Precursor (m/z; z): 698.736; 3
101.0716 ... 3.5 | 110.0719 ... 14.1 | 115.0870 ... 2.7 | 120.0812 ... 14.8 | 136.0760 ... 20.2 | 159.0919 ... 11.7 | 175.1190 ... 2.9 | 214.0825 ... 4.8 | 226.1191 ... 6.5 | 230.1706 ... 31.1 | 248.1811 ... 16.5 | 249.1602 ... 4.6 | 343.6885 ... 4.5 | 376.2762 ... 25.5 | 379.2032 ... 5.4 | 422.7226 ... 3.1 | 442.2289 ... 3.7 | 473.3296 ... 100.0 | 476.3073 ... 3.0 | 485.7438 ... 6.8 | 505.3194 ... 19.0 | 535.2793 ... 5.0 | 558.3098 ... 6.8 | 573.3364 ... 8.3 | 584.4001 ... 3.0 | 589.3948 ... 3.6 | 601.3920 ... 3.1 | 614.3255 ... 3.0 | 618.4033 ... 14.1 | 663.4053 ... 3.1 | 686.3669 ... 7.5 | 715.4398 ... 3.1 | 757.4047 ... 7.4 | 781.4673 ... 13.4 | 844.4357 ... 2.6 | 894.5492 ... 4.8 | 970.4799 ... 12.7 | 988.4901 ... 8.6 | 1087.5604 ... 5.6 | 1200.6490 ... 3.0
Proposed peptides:
- (tmt)-NVDQASGSVLLYLEK(tmt) 99%
Mods: a TMT 6/10/11-plex tag on the N-terminus and a TMT 6/10/11-plex tag on K15
Chemical formula: C88[13C]8H158N20[15N]2O29
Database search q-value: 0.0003
Protein: Adiponectin (ADIPOQ, Q3Y5Z3)
Protein's organism: Bos taurus
Precursor neutral mass: 2093.186 Da
Residues the ladder does not order: N1-D3, G7-S8
Matched peaks: 101.07 is Q immonium, 136.08 is Y immonium, 230.17 is whole tag, 376.28 is y(1), 505.32 is y(2), 558.31 is b(3), 618.40 is y(3), 686.37 is b(4), 757.40 is b(5), 781.47 is y(4), 844.44 is b(6), 894.55 is y(5), 970.48 is b(8)-H2O, 988.49 is b(8), 1087.56 is b(9), 1200.65 is b(10)

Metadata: Sample from Bos taurus. The sample: material: serum. Digestion: trypsin. The mass spectrometer was Q Exactive.